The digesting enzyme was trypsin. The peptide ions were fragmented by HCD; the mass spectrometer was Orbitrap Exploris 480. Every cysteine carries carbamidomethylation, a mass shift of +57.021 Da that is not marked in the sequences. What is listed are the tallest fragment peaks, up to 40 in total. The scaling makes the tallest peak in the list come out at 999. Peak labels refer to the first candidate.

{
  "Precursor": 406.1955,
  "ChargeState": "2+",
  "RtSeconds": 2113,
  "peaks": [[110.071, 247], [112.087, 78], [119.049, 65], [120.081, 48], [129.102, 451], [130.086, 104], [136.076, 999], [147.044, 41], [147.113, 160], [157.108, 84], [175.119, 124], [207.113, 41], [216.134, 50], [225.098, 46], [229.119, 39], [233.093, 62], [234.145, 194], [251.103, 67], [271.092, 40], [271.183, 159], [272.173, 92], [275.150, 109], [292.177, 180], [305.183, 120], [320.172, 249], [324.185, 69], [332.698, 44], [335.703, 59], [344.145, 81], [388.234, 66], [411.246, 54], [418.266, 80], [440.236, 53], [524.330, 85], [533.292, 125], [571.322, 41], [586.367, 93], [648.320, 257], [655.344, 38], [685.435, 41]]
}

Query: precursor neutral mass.
810.376 Da, i.e. (m/z − 1.00728) × 2.

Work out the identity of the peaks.
147.113 (y1 +K), 234.145 (y2 +S), 305.183 (y3 +A), 418.266 (y4 +L), 533.292 (y5 +D), 648.320 (y6 +D), 129.102 (y1-H2O), 130.086 (y1-NH3), 216.134 (y2-H2O), 251.103 (a2), 229.119 (int(DL)), 344.145 (int(DDL)), 136.076 (immonium Y)

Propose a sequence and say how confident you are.
YDDLASK, probability 0.99

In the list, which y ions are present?
y1, y2, y3, y4, y5 and y6.

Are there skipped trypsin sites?
None were missed.

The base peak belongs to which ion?
It is immonium Y at m/z 136.076: the immonium ion of tyrosine.